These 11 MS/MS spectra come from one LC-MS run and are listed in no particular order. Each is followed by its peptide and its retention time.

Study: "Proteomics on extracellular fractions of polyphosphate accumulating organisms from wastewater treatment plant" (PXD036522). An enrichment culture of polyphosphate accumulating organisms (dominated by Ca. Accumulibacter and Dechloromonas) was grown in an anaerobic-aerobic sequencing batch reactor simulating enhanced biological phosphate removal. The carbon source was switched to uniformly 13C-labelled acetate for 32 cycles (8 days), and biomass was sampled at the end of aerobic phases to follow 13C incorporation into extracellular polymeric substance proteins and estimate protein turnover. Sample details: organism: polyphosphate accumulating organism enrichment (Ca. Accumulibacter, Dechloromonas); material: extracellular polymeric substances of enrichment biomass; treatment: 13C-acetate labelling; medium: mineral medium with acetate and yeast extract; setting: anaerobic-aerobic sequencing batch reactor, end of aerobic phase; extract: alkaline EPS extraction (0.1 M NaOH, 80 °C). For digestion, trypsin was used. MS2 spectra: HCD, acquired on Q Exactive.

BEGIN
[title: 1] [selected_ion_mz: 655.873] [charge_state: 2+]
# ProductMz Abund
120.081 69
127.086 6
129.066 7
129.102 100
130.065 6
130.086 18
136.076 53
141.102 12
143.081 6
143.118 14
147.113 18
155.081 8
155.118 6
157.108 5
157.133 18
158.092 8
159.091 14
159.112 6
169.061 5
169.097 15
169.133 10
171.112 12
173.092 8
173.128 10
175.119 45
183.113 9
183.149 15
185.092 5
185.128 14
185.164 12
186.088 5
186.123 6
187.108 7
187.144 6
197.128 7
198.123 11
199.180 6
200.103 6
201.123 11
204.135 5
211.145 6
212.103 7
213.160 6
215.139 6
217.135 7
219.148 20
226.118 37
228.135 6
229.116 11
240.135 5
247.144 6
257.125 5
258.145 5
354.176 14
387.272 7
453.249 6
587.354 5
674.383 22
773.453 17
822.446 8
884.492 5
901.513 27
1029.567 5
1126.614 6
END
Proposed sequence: IAPQQVSAEVLR (confidence 99%)
Ion assignments:
157.108 → y1-H2O
157.133 → a2
158.092 → y1-NH3
175.119 → y1
185.128 → b2
240.135 → int(VSA-H2O)
258.145 → int(VSA)
354.176 → int(PQQ)
387.272 → y3
453.249 → int(PQQV)
587.354 → y5
674.383 → y6
773.453 → y7
884.492 → y8-NH3
901.513 → y8
1029.567 → y9
1126.614 → y10
Recorded at 24.0 min

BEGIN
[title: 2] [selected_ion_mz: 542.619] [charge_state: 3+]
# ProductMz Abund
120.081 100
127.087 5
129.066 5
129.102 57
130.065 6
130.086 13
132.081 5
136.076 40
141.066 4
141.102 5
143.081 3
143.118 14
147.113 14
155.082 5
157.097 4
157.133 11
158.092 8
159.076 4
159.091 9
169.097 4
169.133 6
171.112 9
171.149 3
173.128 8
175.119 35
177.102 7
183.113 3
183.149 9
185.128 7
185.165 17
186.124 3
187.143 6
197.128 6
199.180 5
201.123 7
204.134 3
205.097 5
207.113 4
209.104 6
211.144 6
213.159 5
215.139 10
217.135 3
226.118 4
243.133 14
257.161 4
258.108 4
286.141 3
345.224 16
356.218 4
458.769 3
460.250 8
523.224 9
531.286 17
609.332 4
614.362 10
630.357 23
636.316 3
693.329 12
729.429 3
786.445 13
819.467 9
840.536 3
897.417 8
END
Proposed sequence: HAGEAGLGFGVVADAVR (confidence 99%)
Ion assignments:
120.081 → Imm-F
129.066 → int(AG)
129.102 → int(GV-CO)
143.118 → int(GL-CO)
157.097 → int(GV)
158.092 → y1-NH3
171.112 → int(GL)
175.119 → y1
177.102 → int(GF-CO)
205.097 → int(GF)
209.104 → b2
257.161 → y2-NH3
258.108 → int(AGE)
286.141 → int(VAD)
345.224 → y3
460.250 → y4
523.224 → b6
531.286 → y5
630.357 → y6
636.316 → b7
693.329 → b8
729.429 → y7
786.445 → y8
897.417 → b10
Recorded at 28.7 min

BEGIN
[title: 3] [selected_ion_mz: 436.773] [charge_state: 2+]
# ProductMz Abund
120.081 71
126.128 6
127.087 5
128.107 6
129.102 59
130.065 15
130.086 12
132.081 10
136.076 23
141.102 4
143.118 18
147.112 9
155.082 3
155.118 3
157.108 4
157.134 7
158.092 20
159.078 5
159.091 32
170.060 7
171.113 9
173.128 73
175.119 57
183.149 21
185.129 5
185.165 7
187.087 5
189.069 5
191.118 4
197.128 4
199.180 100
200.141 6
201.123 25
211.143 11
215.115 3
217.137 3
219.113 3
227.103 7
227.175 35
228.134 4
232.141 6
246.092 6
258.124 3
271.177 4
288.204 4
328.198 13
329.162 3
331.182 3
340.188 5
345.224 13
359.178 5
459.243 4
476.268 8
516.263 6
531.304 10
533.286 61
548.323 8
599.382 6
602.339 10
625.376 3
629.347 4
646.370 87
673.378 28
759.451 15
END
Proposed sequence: LLLGMGLR (confidence 99%)
Ion assignments:
143.118 → int(LG-CO)
157.108 → y1-H2O
158.092 → y1-NH3
171.113 → int(LG)
175.119 → y1
189.069 → int(GM)
199.180 → a2
227.175 → b2
246.092 → int(GMG)
271.177 → y2-NH3
288.204 → y2
328.198 → y3-NH3
345.224 → y3
459.243 → y4-NH3
476.268 → y4
516.263 → y5-NH3
533.286 → y5
629.347 → y6-NH3
646.370 → y6
759.451 → y7
Recorded at 29.7 min

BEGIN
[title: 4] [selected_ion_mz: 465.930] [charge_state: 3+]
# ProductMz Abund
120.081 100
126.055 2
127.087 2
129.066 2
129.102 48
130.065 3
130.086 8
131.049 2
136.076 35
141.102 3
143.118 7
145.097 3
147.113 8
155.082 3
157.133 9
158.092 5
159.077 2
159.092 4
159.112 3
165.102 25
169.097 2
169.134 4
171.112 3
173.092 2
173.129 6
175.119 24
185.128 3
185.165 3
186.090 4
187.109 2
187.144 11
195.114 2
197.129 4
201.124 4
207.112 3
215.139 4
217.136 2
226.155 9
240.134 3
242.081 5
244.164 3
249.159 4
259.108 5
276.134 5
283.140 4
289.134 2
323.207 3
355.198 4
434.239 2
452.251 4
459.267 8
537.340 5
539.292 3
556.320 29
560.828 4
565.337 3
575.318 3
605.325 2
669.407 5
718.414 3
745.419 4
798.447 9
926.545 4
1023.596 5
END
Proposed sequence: FQPPKEIPGQVR (confidence 99%)
Ion assignments:
120.081 → Imm-F
127.087 → int(PG-CO)
155.082 → int(PG)
158.092 → y1-NH3
175.119 → y1
195.114 → int(PP)
226.155 → int(PK)
259.108 → b2-NH3
276.134 → b2
283.140 → int(PGQ)
323.207 → int(PPK)
355.198 → int(PKE)
452.251 → int(PPKE)
459.267 → y4
539.292 → y5-NH3
556.320 → y5
560.828 → y10 2+
565.337 → int(PPKEI)
669.407 → y6
798.447 → y7
926.545 → y8
1023.596 → y9
Recorded at 18.7 min

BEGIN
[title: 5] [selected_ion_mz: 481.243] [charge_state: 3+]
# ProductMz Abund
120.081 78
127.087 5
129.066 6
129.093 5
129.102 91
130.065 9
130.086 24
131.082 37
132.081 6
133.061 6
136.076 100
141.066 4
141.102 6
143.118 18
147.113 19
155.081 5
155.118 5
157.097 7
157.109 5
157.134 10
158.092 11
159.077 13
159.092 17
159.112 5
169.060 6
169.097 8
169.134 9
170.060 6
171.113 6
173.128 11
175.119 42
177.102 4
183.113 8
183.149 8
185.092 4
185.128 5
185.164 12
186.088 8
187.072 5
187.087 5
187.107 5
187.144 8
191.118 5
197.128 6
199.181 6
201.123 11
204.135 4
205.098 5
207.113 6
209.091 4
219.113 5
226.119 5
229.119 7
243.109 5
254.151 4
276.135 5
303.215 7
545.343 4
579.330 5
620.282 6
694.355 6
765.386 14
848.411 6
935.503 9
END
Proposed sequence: SAYGQGLADEFRK (confidence 99%)
Ion assignments:
120.081 → Imm-F
129.102 → y1-H2O
130.086 → y1-NH3
131.082 → a2
136.076 → Imm-Y
141.066 → b2-H2O
143.118 → int(GL-CO)
147.113 → y1
157.134 → int(LA-CO)
158.092 → int(GQ-CO)
159.077 → b2
171.113 → int(GL)
185.128 → int(LA)
186.088 → int(GQ)
187.072 → int(AD)
243.109 → int(GQG)
303.215 → y2
579.330 → y4
694.355 → y5
765.386 → y6
935.503 → y8
Recorded at 20.4 min

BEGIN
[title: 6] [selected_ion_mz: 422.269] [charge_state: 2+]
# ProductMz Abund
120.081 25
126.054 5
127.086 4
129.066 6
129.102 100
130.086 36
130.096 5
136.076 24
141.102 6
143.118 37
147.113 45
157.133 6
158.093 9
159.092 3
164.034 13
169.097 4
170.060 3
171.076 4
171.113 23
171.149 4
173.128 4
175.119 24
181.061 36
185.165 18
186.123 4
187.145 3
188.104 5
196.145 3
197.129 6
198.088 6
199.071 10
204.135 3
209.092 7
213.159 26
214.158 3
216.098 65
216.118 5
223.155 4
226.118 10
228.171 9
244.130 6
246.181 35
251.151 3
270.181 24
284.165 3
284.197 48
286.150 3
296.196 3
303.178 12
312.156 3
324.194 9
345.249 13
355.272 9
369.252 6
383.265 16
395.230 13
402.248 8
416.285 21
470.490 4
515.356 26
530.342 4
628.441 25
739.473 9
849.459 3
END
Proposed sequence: SQIVAVVK (confidence 99%)
Ion assignments:
129.102 → y1-H2O
130.086 → y1-NH3
147.113 → y1
188.104 → a2
198.088 → b2-H2O
199.071 → b2-NH3
216.098 → b2
228.171 → y2-H2O
246.181 → y2
270.181 → int(VAV)
284.197 → int(IVA)
312.156 → b3-NH3
345.249 → y3
369.252 → int(VAVV)
383.265 → int(IVAV)
416.285 → y4
515.356 → y5
628.441 → y6
739.473 → y7-NH3
Recorded at 12.7 min

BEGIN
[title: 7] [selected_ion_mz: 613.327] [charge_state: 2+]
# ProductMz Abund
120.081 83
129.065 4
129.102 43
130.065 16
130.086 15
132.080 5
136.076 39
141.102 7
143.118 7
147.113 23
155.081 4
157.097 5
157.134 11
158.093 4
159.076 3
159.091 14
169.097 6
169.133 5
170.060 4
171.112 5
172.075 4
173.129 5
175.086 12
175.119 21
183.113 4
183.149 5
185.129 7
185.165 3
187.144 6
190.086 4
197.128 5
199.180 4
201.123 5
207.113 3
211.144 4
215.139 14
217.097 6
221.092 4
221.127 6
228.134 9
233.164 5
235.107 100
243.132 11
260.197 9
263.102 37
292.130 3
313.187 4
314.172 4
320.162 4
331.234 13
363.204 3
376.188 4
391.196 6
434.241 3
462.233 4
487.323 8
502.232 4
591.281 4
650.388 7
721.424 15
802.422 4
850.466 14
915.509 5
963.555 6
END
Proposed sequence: DFLEAYGVAIK (confidence 99%)
Ion assignments:
120.081 → Imm-F
129.102 → y1-H2O
130.086 → y1-NH3
136.076 → Imm-Y
143.118 → int(VA-CO)
147.113 → y1
157.097 → int(GV)
157.134 → int(AI-CO)
171.112 → int(VA)
185.129 → int(AI)
215.139 → int(LE-CO)
221.092 → int(YG)
228.134 → int(GVA)
235.107 → a2
243.132 → int(LE)
260.197 → y2
263.102 → b2
292.130 → int(AYG)
314.172 → int(LEA)
320.162 → int(YGV)
331.234 → y3
376.188 → b3
391.196 → int(AYGV)
487.323 → y5
650.388 → y6
721.424 → y7
850.466 → y8
963.555 → y9
Recorded at 37.1 min

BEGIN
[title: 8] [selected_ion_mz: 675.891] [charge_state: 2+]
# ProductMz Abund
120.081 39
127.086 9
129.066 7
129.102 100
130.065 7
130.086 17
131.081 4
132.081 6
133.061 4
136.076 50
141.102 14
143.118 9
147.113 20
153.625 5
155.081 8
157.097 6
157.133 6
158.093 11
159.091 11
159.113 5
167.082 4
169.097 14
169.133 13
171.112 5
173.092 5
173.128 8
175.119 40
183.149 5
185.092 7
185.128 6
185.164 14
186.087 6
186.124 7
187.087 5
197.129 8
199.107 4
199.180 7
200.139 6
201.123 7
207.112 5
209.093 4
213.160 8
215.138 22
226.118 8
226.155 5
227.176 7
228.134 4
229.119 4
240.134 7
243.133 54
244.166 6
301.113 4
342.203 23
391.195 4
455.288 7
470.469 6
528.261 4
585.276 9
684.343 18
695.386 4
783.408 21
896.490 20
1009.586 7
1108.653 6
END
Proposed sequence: LEVILVVGHTDR (confidence 99%)
Ion assignments:
158.093 → y1-NH3
175.119 → y1
215.138 → a2
243.133 → b2
342.203 → b3
391.195 → y3
455.288 → b4
528.261 → y4
585.276 → y5
684.343 → y6
783.408 → y7
896.490 → y8
1009.586 → y9
1108.653 → y10
Recorded at 24.1 min

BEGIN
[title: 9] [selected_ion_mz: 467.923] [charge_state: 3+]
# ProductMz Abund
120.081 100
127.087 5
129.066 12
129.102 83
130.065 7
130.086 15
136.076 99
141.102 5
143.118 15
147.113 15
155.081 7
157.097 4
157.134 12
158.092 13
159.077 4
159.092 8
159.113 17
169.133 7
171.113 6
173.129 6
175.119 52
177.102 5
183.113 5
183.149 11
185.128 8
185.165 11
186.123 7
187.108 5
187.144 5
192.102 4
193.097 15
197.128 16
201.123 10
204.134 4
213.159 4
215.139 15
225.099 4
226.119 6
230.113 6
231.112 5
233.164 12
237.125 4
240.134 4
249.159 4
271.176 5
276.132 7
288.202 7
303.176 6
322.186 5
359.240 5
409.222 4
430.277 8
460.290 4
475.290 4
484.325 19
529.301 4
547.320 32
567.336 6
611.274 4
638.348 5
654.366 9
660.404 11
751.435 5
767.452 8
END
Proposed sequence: EIYTQLSHAALR (confidence 99%)
Ion assignments:
136.076 → Imm-Y
158.092 → y1-NH3
175.119 → y1
215.139 → a2
271.176 → y2-NH3
288.202 → y2
359.240 → y3
409.222 → int(LSHA)
430.277 → y4
567.336 → y5
654.366 → y6
767.452 → y7
Recorded at 21.9 min

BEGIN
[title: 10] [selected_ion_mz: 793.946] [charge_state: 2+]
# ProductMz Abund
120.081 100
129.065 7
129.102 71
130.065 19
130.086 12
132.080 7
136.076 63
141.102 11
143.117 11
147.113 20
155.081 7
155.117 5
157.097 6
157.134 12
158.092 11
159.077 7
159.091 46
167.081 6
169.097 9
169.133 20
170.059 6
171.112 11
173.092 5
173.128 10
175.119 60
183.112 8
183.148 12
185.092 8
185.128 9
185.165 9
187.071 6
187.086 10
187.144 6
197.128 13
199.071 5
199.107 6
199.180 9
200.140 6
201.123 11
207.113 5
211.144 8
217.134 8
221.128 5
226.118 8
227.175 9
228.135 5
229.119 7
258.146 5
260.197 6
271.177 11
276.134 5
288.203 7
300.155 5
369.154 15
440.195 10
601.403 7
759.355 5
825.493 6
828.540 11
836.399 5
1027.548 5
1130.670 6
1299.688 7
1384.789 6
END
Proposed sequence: [Gln->pyro-Glu]-QAWAYRQVSLLLR (confidence 99%)
Ion assignments:
136.076 → Imm-Y
155.081 → a2
158.092 → y1-NH3
159.091 → Imm-W
175.119 → y1
271.177 → y2-NH3
288.203 → y2
369.154 → b3
440.195 → b4
601.403 → y5
759.355 → b6
828.540 → y7
1130.670 → y9-NH3
1299.688 → b11
Recorded at 41.9 min

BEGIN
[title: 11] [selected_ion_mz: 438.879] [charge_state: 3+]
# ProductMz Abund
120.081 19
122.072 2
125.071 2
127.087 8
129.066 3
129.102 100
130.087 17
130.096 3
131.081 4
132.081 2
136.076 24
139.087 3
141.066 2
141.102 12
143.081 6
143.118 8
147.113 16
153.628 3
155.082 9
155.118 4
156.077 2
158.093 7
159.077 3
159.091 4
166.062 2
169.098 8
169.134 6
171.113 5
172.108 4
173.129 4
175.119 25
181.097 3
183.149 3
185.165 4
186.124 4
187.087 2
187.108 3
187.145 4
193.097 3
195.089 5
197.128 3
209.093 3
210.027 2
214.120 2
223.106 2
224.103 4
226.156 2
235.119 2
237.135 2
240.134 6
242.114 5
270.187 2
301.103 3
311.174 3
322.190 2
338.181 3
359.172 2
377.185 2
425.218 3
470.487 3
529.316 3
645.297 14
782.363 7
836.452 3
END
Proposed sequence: KPGSYHGYSYR (confidence 99%)
Ion assignments:
136.076 → Imm-Y
158.093 → y1-NH3
175.119 → y1
226.156 → b2
338.181 → y2
425.218 → y3
645.297 → y5
782.363 → y6
Recorded at 8.6 min